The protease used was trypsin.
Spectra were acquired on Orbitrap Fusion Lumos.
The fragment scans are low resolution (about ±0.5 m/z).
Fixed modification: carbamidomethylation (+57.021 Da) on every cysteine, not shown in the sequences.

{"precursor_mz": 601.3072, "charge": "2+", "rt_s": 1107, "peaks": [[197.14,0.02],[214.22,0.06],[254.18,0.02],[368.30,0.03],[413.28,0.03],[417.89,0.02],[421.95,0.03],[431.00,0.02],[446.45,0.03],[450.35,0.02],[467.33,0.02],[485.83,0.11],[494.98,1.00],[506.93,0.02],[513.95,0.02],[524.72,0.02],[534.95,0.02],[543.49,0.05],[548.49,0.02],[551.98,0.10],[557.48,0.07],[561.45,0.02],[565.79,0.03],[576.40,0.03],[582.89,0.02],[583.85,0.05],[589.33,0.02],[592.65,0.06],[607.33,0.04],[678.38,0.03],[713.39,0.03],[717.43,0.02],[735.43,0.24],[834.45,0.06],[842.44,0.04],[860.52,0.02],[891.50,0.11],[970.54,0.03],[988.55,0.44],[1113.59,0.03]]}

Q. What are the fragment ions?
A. y3 413.28; y5 607.33; y6 678.38; y7 735.43; y8 834.45; y8++ 417.89; y9 891.50; y9++ 446.45; y10 988.55; y10++ 494.98; y11++ 551.98; b2 214.22; b5 467.33; y5-H2O 589.33; y7-H2O 717.43; y10-H2O 970.54; y10-H2O++ 485.83; b2-NH3 197.14; b5-NH3 450.35

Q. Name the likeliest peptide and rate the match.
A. VNPGVGAGHHEK
How sure: confident

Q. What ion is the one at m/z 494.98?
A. The signal at m/z 494.98 corresponds to y10++, namely the last 10 residues (PGVGAGHHEK), charge 2+.

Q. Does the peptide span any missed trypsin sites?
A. Zero.

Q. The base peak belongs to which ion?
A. m/z 494.98 is y10++: the last 10 residues (PGVGAGHHEK), charge 2+.

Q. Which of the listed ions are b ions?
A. b2 and b5.